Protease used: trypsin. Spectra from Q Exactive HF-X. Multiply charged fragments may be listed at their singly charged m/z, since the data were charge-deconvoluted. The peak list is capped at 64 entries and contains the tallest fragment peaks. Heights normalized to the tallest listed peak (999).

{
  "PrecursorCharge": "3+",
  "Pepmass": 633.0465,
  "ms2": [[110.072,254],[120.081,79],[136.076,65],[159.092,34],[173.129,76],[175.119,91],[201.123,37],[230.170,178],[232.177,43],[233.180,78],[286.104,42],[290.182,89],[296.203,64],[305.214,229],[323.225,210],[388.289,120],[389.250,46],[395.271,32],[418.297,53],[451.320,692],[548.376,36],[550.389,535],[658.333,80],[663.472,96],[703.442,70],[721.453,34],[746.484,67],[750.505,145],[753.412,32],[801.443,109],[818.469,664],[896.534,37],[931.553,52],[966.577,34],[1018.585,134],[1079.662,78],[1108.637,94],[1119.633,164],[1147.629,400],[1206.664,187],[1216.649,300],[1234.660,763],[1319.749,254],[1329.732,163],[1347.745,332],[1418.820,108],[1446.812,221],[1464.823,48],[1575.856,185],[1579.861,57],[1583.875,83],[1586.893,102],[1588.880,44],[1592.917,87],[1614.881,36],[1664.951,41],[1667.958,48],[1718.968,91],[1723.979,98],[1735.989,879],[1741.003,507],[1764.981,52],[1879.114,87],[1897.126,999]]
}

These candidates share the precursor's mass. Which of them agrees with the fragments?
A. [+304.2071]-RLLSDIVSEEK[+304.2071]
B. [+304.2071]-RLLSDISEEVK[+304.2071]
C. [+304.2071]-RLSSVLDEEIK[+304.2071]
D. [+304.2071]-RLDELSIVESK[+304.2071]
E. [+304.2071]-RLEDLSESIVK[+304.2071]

[+304.2071]-RLEDLSESIVK[+304.2071], candidate E. Matched b and y ions by option: 2 for A, 4 for B, 2 for C, 7 for D and 14 for E.

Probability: 0.99
Marked peaks: internal LS-CO = 173.129, internal LS = 201.123, cleaved tag = 305.214, y1 = 451.320, y2 = 550.389, y3 = 663.472, b3 = 703.442, y4 = 750.505, b4-NH3 = 801.443, b4 = 818.469, b5 = 931.553, y6 = 966.577, b6 = 1018.585, y7 = 1079.662, a7 = 1119.633, b7 = 1147.629, a8 = 1206.664, b8-H2O = 1216.649, b8 = 1234.660, a9 = 1319.749, b9-H2O = 1329.732, b9 = 1347.745, a10 = 1418.820, b10 = 1446.812, prec = 1897.126